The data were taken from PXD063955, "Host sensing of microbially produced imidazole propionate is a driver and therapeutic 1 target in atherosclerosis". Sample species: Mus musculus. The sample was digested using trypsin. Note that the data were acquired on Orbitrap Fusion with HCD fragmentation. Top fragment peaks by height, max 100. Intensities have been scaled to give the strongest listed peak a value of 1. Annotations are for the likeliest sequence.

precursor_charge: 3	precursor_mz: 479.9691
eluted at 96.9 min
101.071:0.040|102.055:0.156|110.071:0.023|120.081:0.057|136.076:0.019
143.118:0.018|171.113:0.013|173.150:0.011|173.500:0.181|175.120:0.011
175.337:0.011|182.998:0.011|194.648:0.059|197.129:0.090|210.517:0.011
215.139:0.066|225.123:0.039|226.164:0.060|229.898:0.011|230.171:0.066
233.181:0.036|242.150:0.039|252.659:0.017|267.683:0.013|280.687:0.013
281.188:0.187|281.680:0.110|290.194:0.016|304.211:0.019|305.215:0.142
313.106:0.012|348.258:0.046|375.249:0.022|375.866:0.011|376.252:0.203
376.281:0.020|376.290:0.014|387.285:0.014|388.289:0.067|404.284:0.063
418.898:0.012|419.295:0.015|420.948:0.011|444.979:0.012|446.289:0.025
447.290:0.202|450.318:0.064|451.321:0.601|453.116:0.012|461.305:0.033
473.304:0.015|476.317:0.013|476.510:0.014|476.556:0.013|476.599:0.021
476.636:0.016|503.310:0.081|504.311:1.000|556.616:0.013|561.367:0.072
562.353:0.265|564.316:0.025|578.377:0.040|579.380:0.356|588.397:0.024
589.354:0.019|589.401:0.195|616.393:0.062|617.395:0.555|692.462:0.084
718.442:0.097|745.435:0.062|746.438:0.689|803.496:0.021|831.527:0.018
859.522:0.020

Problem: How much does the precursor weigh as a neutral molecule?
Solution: 1436.885 Da, from (m/z − 1.00728) × 3.

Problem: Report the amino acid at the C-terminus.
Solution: K = lysine.

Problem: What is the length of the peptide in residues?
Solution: 8 residues in total.

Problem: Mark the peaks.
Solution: y1 (451.321), y1^2 (226.164), y2 (579.380), y2^2 (290.194), y3 (692.462), b1 (376.252), b2 (447.290), b3 (504.311), b4 (617.395), b5 (746.438), b6 (859.522), y2-18 (561.367), y2-17 (562.353), y2-17^2 (281.680), y4-18 (803.496), a1 (348.258), a2 (419.295), a3 (476.317), a4 (589.401), a5 (718.442), a6 (831.527), int(GI-28) (143.118), int(GI) (171.113), int(IQ) (242.150), immonium Q (101.071), immonium E (102.055), intact tag (305.215)

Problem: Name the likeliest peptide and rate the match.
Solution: (tmtpro)-AAGIEIQK(tmtpro) (prob. 0.99)

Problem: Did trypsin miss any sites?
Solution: There are none.

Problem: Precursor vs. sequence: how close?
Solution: The error is +0.5 ppm relative to the theoretical m/z of 479.9689.